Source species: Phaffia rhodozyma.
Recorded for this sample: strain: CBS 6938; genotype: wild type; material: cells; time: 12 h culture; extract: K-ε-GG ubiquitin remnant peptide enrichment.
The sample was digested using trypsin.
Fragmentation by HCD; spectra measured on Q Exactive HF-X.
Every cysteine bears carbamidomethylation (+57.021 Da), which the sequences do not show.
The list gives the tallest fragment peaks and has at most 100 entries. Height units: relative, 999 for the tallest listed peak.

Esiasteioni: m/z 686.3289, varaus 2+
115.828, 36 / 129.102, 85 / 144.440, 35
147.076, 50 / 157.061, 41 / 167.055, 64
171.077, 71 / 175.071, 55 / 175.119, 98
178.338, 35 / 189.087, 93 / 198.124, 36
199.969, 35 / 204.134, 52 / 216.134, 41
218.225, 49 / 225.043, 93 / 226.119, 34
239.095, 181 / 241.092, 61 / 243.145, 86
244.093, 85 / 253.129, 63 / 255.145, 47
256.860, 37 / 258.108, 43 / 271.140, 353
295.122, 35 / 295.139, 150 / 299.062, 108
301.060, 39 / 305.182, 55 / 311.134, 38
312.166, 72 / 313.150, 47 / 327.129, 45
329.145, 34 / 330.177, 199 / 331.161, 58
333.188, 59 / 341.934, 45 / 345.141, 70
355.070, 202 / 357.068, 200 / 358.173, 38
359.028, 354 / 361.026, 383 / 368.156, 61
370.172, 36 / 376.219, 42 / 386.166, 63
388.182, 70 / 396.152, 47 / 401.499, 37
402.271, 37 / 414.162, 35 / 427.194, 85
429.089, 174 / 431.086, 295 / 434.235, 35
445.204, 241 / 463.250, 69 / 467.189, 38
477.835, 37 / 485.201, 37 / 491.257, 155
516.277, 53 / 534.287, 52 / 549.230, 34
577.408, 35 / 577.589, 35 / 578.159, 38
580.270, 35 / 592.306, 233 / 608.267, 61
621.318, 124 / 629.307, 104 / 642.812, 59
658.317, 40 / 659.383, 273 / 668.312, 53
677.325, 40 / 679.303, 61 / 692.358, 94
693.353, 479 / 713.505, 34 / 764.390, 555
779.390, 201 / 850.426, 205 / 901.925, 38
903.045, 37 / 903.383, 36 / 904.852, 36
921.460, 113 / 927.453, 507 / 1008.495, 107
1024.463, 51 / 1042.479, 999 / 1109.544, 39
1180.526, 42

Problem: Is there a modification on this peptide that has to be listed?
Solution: Yes. The peptide carries the following: a diglycine remnant of ubiquitin on K2.

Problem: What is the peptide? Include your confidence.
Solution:
  SK(gg)DYATTGTSAR | 0.99

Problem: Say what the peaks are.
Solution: {"y1": 175.12, "b2-H2O": 312.17, "b2-NH3": 313.15, "b2": 330.18, "internal ATTG": 331.16, "y3": 333.19, "b3-H2O": 427.19, "y4": 434.24, "b3": 445.20, "y5": 491.26, "a4": 580.27, "y6": 592.31, "b4": 608.27, "y11^2": 642.81, "parent-H2O^2": 677.33, "b5": 679.30, "y7": 693.35, "y8": 764.39, "y9": 927.45, "y10-H2O": 1024.46, "y10": 1042.48}

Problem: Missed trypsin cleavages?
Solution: Zero.